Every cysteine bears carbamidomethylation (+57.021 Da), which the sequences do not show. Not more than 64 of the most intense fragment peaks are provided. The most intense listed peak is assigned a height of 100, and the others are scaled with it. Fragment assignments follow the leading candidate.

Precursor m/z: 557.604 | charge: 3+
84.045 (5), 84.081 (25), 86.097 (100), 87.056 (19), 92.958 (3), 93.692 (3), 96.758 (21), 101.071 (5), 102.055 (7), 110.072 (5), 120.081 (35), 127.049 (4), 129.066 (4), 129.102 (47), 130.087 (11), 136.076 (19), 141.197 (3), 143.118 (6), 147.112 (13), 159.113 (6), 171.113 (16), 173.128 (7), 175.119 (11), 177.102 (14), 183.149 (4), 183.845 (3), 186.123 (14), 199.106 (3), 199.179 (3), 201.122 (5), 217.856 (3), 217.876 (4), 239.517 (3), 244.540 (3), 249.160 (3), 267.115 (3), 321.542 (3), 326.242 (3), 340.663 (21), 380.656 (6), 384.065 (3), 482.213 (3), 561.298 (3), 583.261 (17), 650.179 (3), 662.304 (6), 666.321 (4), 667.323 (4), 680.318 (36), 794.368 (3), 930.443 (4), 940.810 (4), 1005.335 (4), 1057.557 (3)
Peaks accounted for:
86.097,imm L/I
680.318,y(5)
120.081,imm F
84.081,imm K-NH3
340.663,y(5)++
87.056,imm N
583.261,y(4)
171.113,int(PT-CO)
186.123,b(2)
175.119,y(1)
173.128,int(IS-CO)
662.304,y(5)-H2O
101.071,int(AG-CO)
201.122,int(IS)
129.066,int(AG)
561.298,b(5)
794.368,y(6)
199.106,int(PT)
482.213,y(3)
Likeliest peptide: GKFDISTAGNPTCFR
Confidence in the match: secure, 99%
Runners-up: nothing close
PTMs: only the fixed ones; Chemical formula: C72H111N21O23S; Neutral mass: 1669.790 Da

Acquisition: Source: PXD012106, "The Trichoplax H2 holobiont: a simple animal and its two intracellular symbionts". Origin (species): Trichoplax sp. H2. Sample details: material: whole animals. Enzyme: trypsin. Mass spectrometer Q Exactive, fragmentation HCD.